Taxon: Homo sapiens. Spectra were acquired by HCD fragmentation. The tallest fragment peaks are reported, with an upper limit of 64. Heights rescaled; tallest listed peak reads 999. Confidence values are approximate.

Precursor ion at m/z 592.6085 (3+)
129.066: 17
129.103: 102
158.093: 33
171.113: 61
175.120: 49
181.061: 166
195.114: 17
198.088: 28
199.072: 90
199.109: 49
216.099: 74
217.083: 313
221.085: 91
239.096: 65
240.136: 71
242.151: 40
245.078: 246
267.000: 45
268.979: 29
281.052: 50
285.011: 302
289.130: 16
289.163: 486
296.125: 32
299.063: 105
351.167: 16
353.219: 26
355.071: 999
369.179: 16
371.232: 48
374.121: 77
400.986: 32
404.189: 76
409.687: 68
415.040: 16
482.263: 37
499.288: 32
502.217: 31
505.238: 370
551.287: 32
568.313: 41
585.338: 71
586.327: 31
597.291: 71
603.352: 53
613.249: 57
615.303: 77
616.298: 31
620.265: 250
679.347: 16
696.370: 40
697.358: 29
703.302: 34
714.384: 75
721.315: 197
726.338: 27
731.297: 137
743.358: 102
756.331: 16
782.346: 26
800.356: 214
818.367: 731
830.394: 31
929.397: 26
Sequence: DEEKLQSQPTDTDGGR
Confidence: 99%
PTMs: none
Precursor mass error: +3.8 ppm
Matched intensity: 57%
Cleavages seen: 13 of 15
Protein match: WD repeat-containing protein 44 (WDR44, Q5JSH3)
Species: Homo sapiens
Observed mass: 1774.804 Da
Peak assignments:
ion	m/z
y1 +R	175.12
y3 +GG	289.16
y4 +D	404.19
y5 +T	505.24
y6 +D	620.27
y7 +T	721.32
y8 +P	818.37
y8++	409.69
b2 +DE	245.08
b3 +E	374.12
b4 +K	502.22
b5 +L	615.30
b6 +Q	743.36
b7 +S	830.39
y1-NH3	158.09
y7-H2O	703.30
y8-H2O	800.36
y9-NH3	929.40
b5-H2O	597.29
b6-NH3	726.34
a2	217.08
int PT-CO	171.11
int QS-H2O	198.09
int PT	199.11
int QS	216.10
int LQ	242.15
int EKL-H2O	353.22
int EKL	371.23
int EKLQ	499.29